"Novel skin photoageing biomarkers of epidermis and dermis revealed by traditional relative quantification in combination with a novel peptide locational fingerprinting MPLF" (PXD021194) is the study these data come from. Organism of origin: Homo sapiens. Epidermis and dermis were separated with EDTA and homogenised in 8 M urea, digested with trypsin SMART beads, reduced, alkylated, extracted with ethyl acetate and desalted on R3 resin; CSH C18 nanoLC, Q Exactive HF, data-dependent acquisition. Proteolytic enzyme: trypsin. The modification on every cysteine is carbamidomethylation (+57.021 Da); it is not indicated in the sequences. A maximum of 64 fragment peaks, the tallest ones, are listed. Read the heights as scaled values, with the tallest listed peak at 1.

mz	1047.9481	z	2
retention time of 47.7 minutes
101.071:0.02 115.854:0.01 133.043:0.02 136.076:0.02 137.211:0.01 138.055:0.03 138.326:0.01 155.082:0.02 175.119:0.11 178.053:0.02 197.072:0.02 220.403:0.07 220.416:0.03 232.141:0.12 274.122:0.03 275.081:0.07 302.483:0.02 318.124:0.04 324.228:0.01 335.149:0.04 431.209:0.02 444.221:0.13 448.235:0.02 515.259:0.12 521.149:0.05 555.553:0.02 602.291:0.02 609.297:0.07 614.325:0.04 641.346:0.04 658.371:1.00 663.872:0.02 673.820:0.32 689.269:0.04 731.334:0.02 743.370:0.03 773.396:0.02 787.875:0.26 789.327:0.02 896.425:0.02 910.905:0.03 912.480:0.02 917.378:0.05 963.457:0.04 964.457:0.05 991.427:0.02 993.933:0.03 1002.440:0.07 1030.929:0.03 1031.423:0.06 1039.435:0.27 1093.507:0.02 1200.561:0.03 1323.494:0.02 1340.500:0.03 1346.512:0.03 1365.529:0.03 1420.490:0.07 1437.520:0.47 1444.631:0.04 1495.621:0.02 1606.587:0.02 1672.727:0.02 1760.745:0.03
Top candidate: no reliable match
Precursor neutral mass: 2093.882 Da